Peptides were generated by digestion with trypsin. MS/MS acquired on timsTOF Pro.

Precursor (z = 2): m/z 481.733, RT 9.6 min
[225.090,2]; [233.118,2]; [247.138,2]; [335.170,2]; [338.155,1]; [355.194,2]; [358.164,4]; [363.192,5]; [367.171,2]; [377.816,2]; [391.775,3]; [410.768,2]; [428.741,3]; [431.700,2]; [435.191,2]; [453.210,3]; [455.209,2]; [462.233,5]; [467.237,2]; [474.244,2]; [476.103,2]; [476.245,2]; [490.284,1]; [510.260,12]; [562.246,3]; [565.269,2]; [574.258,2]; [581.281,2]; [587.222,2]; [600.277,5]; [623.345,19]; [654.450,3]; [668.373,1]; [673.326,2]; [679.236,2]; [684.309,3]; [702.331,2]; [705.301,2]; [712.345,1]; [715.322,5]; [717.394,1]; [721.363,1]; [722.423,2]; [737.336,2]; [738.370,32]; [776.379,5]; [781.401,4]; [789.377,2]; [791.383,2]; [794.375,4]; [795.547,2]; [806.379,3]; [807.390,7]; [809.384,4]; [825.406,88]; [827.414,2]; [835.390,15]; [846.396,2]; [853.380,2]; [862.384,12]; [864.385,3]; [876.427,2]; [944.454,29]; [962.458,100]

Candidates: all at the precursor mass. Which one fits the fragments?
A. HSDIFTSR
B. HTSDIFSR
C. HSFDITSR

The answer is A. The b and y ions that match come to 7 for A, 1 for B and 4 for C.

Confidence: 99%
Peak labels: y3 = 363.19 | y4 = 510.26 | y5 = 623.35 | y6 = 738.37 | y7 = 825.41 | b4 = 453.21 | b5 = 600.28 | y6-NH3 = 721.36 | y7-H2O = 807.39 | b4-H2O = 435.19 | parent = 962.46